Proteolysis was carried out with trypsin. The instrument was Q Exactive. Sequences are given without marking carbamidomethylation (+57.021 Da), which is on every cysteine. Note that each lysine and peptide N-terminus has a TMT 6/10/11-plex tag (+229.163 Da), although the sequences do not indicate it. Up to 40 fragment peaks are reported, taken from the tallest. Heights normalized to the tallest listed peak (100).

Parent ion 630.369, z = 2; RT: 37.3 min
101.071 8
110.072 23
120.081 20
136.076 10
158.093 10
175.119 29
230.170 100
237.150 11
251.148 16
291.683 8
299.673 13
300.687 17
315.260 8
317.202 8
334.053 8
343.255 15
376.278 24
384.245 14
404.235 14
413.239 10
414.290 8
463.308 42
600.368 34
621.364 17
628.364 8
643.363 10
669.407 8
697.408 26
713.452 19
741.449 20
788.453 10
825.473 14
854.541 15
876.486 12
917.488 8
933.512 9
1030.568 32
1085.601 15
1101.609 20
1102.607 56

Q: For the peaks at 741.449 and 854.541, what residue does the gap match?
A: The match is leucine or isoleucine (L/I): gap 113.092, residue mass 113.084.

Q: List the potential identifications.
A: PGPFLLSGSR
Chance of being right: 90%
Other possibilities: LALCTPLSR (5%)

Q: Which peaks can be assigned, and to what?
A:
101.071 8 unassigned
110.072 23 unassigned
120.081 20 immonium F
136.076 10 unassigned
158.093 10 y1-NH3
175.119 29 y1
230.170 100 tag ion
237.150 11 unassigned
251.148 16 unassigned
291.683 8 unassigned
299.673 13 unassigned
300.687 17 unassigned
315.260 8 unassigned
317.202 8 unassigned
334.053 8 unassigned
343.255 15 unassigned
376.278 24 unassigned
384.245 14 b2
404.235 14 unassigned
413.239 10 unassigned
414.290 8 unassigned
463.308 42 unassigned
600.368 34 a4
621.364 17 precursor-H2O^2
628.364 8 b4
643.363 10 unassigned
669.407 8 unassigned
697.408 26 unassigned
713.452 19 a5
741.449 20 b5
788.453 10 unassigned
825.473 14 unassigned
854.541 15 b6
876.486 12 y8
917.488 8 unassigned
933.512 9 y9
1030.568 32 unassigned
1085.601 15 unassigned
1101.609 20 unassigned
1102.607 56 unassigned

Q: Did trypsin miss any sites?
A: None.

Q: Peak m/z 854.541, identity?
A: Ion: b6. m/z: 854.541. Corresponds to the first 6 residues (PGPFLL), charge 1+.

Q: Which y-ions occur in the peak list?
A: y1, y8 and y9.